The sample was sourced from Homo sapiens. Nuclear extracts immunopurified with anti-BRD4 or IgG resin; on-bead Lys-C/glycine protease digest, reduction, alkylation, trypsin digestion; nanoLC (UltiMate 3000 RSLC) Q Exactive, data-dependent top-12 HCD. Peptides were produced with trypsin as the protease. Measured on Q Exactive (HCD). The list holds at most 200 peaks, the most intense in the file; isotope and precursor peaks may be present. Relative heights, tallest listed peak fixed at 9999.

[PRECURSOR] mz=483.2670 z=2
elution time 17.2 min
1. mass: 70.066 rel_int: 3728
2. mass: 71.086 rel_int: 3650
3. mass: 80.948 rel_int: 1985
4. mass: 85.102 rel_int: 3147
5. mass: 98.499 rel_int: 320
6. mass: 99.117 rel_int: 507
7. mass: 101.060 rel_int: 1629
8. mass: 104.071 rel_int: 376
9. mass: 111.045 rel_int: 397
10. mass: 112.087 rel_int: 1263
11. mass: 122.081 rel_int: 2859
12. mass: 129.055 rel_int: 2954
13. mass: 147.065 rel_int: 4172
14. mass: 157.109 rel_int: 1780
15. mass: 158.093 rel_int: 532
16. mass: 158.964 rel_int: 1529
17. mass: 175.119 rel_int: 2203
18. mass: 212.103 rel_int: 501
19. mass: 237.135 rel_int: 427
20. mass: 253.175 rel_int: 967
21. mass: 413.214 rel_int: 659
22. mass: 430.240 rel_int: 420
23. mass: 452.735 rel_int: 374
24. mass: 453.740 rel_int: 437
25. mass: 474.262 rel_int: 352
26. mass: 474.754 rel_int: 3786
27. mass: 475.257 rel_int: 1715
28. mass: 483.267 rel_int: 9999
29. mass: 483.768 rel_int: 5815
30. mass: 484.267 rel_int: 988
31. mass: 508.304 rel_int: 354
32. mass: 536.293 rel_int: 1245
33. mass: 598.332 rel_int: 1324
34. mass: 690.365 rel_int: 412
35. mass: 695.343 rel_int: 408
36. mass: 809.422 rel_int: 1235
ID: RPNPAPGTR 0.99
Modifications: none | Elemental formula: C40H68N16O12 | Monoisotopic mass: 964.5203 Da | Precursor mass error: -0.8 ppm | Share of listed intensity explained: 59% | Bond coverage: 5 of 8 | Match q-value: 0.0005 | Protein: Leucine-rich repeat protein SHOC-2 (SHOC2, Q9UQ13) | Location: 74-82 | Species: Homo sapiens | Order not fixed by the main ion series: P2-N3, P4-A5, P6-G7
Annotation: imm P at 70.07; imm R-NH3 at 112.09; y1-H2O at 157.11; y1-NH3 at 158.09; y1 at 175.12; b2-NH3 at 237.14; y4-NH3 at 413.21; y4 at 430.24; precursor-H2O 2+ at 474.26; precursor-NH3 2+ at 474.75; precursor-NH3 2+ isotope at 475.26; precursor 2+ at 483.27; precursor 2+ isotope at 483.77; precursor 2+ 2nd isotope at 484.27; b5 at 536.29; y6 at 598.33; b7 at 690.37; y7-NH3 at 695.34; y8 at 809.42